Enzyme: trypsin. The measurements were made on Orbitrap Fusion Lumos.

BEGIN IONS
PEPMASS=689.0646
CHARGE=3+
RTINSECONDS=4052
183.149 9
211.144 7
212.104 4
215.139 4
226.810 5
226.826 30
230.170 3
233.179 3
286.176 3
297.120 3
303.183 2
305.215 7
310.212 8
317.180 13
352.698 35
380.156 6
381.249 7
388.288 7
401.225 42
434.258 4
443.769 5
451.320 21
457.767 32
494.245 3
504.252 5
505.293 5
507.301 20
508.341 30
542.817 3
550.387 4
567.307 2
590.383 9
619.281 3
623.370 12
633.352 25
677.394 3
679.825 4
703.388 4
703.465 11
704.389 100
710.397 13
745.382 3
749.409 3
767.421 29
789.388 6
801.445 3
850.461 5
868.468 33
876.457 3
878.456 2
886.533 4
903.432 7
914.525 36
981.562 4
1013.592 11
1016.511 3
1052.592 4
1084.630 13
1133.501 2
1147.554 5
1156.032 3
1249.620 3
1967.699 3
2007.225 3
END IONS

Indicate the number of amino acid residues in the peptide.
15 residues long.

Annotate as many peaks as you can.
451.320: y1 +K(tmtpro); 508.341: y2 +G; 623.370: y3 +N(deam); 710.397: y4 +S; 767.421: y5 +G; 868.468: y6 +T; 981.562: y7 +I; 1052.592: y8 +A; 434.258: b1 +(tmtpro)-E; 505.293: b2 +A; 633.352: b3 +Q; 704.389: b4 +A; 801.445: b5 +P; 914.525: b6 +I; 1013.592: b7 +V; 1084.630: b8 +A; 749.409: y5-H2O; 850.461: y6-H2O; 886.533: a6; 183.149: internal PI-CO; 211.144: internal PI; 215.139: internal IT; 286.176: internal AIT; 310.212: internal PIV; 381.249: internal APIV; 305.215: cleaved tag

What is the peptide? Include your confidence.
{"(tmtpro)-EAQAPIVAITGSN(deam)GK(tmtpro)": 0.99}

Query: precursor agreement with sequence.
Theoretical m/z 689.0643; mass error +0.4 ppm.

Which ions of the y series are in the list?
y1, y2, y3, y4, y5, y6, y7 and y8.